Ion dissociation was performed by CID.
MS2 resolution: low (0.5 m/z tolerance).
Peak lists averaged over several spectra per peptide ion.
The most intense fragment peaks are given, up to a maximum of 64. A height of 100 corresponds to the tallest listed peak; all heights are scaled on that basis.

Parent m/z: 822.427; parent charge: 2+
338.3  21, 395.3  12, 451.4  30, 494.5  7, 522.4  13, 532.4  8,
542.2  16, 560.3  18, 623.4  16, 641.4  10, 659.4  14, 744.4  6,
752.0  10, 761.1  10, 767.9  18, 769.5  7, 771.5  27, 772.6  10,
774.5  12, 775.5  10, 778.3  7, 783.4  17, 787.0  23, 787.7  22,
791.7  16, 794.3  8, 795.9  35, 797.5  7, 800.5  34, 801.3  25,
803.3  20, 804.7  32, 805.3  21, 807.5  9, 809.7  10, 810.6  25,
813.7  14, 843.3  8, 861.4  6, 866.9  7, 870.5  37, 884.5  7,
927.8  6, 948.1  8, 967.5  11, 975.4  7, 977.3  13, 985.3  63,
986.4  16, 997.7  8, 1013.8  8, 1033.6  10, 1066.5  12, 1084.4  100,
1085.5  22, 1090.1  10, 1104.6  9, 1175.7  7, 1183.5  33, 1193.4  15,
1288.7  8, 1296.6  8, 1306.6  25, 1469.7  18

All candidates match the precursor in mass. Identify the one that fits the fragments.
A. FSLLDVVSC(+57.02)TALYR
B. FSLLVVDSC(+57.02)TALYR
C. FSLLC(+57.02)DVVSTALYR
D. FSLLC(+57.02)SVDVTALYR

Best fit: B
Ion types: b and y; matched: 13 for A, 17 for B, 10 for C and 10 for D.

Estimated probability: 99%
Peaks accounted for:
ion	m/z
y2	338.3
y3	451.4
y4	522.4
a5	532.4
b5-H2O	542.2
b5	560.3
y5	623.4
b6-H2O	641.4
b6	659.4
b7	774.5
y6	783.4
prec-H2O 2+	813.7
b8-H2O	843.3
b8	861.4
y7	870.5
y8	985.3
y8 13C	986.4
y9-H2O	1066.5
y9	1084.4
y9 13C	1085.5
b10-H2O	1104.6
b11-H2O	1175.7
y10	1183.5
b11	1193.4
b12-H2O	1288.7
y11	1296.6
b12	1306.6
b13	1469.7